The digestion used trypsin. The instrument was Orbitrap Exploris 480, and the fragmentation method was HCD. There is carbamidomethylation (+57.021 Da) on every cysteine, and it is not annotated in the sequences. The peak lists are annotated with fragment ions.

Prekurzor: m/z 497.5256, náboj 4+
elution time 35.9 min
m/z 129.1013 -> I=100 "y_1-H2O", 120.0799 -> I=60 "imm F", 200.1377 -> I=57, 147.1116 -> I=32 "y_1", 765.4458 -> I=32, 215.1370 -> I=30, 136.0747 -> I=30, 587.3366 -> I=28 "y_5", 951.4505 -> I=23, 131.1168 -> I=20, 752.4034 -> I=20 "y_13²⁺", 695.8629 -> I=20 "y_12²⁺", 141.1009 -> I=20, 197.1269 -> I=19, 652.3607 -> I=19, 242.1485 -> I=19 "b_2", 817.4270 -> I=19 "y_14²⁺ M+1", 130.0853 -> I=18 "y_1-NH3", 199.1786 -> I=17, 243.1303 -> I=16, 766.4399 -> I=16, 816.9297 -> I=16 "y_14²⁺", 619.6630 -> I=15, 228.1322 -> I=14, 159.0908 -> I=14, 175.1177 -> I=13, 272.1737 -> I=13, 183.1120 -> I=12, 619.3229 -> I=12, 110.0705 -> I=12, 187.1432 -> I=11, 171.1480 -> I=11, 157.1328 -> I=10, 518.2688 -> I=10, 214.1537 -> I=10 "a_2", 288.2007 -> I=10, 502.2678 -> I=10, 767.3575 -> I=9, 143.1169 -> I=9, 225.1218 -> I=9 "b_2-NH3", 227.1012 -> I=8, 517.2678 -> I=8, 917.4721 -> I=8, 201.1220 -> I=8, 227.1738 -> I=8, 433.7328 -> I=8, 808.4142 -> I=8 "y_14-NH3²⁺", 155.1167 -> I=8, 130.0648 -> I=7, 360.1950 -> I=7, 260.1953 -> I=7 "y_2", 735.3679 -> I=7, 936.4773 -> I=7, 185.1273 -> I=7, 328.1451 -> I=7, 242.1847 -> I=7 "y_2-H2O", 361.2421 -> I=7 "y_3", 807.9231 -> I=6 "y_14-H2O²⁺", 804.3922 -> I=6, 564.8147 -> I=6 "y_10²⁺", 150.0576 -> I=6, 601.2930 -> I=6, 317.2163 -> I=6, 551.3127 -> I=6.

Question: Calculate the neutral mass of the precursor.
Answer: The value is 1986.073 Da, the product of (m/z − 1.00728) and 4.

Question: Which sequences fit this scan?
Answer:
1. IQLEIFDRDAAKPETLK | 99%

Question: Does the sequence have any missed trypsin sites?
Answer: 1: after R8.

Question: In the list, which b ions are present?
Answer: b2.

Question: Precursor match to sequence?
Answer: A theoretical m/z of 497.5269 puts the error at -2.7 ppm.